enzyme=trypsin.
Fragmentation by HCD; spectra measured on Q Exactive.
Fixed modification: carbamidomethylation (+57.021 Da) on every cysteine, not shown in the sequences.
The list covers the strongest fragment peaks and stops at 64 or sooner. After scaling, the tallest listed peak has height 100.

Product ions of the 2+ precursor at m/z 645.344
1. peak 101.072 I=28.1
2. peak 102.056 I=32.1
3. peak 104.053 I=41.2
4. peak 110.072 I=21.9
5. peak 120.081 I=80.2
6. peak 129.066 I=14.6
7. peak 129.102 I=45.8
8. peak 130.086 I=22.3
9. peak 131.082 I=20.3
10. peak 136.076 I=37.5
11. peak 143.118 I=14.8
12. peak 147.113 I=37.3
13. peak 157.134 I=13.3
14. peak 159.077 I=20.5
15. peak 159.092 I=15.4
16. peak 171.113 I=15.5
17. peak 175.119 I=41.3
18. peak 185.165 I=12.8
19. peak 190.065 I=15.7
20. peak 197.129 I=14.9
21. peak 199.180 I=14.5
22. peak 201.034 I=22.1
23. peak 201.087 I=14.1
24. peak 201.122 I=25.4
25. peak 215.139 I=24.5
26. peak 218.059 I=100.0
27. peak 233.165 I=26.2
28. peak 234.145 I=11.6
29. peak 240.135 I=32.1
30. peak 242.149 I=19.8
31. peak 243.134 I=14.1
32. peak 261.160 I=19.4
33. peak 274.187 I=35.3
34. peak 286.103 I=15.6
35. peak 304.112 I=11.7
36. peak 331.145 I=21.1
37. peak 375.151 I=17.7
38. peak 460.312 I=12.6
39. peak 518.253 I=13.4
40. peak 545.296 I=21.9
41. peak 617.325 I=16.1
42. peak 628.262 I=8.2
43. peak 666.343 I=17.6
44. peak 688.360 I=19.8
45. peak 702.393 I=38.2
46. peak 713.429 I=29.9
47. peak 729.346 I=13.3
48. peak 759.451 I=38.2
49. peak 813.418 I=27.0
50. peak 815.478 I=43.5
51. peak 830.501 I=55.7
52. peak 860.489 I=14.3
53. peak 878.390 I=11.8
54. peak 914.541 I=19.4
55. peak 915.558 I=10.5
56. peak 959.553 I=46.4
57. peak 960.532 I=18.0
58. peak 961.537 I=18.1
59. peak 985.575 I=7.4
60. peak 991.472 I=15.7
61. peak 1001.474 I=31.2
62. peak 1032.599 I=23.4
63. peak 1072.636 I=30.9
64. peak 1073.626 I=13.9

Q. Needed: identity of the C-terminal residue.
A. It is lysine (K).

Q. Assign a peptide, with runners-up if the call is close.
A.
  GCLEAGLESLLK, probability 99%

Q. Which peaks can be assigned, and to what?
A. 147.11 is y1, 460.31 is y4, 759.45 is y7, 830.50 is y8, 959.55 is y9, 1072.64 is y10, 218.06 is b2, 331.15 is b3, 129.10 is y1-H2O, 130.09 is y1-NH3, 190.07 is a2, 242.15 is AGL internal, 102.06 is immonium E

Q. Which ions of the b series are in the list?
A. b2 and b3.

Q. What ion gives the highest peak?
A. The identity of the m/z 218.059 peak is b2: the first 2 residues (GC), charge 1+.